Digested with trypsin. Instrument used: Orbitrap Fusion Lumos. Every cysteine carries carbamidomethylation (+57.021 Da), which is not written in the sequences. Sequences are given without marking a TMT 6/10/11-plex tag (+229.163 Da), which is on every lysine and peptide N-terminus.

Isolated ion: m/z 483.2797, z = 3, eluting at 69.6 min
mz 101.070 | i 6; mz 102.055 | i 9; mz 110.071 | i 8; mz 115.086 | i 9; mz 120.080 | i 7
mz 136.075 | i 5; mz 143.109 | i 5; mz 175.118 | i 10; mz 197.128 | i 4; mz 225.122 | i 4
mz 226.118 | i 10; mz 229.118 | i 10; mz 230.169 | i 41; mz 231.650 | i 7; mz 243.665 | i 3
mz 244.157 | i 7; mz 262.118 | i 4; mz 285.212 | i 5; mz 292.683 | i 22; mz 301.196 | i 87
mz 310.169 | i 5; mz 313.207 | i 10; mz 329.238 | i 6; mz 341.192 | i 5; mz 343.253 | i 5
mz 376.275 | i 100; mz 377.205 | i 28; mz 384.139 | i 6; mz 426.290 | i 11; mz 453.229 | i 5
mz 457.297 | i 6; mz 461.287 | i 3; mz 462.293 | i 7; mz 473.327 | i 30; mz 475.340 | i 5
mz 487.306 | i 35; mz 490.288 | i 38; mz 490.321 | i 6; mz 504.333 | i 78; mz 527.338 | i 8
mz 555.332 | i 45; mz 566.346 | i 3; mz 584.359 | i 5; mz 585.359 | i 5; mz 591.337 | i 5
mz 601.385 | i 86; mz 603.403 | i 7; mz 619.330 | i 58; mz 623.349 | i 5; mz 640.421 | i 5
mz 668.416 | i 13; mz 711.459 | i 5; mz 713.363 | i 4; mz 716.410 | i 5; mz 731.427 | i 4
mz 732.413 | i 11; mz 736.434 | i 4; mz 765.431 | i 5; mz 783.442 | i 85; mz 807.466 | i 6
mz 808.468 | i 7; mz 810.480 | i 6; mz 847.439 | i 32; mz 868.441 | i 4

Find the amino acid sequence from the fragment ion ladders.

A precursor at m/z 483.2797 with charge 3+ means a neutral mass of 1446.817 Da.

Start at 19.018 (water plus a proton) and follow the y series from the C-terminus:
y1 376.275: +357.257 = K(+229.16)
y2 504.333: +128.058 = Q
y3 601.385: +97.052 = P
y4 716.410: +115.025 = D
Remaining mass between the last y ion and MH+: 731.41 = a stretch that the mass alone does not identify

In the b series, reading runs from the N-terminus and begins at a proton (1.007):
b1 377.205: +376.198 = M(+15.99) with the terminal +229.16
b2 490.288: +113.083 = L/I
b3 619.330: +129.042 = E
b4 732.413: +113.083 = L/I
b5 847.439: +115.026 = D
End of the b ladder to MH+ - H2O: 582.37 = a stretch that the mass alone does not identify

The spectrum is assigned to M[+15.9949]LELDPQK, calculated mass 1446.816 Da. The mass differences alone cannot distinguish L from I.

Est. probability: 0.99
Annotation: [(101.070, "imm(Q)"), (102.055, "imm(E)"), (226.118, "internal-PQ"), (229.118, "internal-LD"), (230.169, "intact tag"), (244.157, "y2-NH3 2+"), (292.683, "y3-NH3 2+"), (301.196, "y3 2+"), (376.275, "y1"), (377.205, "b1"), (426.290, "b2-CH4SO"), (462.293, "a2"), (487.306, "y2-NH3"), (490.288, "b2"), (504.333, "y2"), (555.332, "b3-CH4SO"), (584.359, "y3-NH3"), (591.337, "a3"), (601.385, "y3"), (619.330, "b3"), (668.416, "b4-CH4SO"), (716.410, "y4"), (732.413, "b4"), (783.442, "b5-CH4SO"), (847.439, "b5")]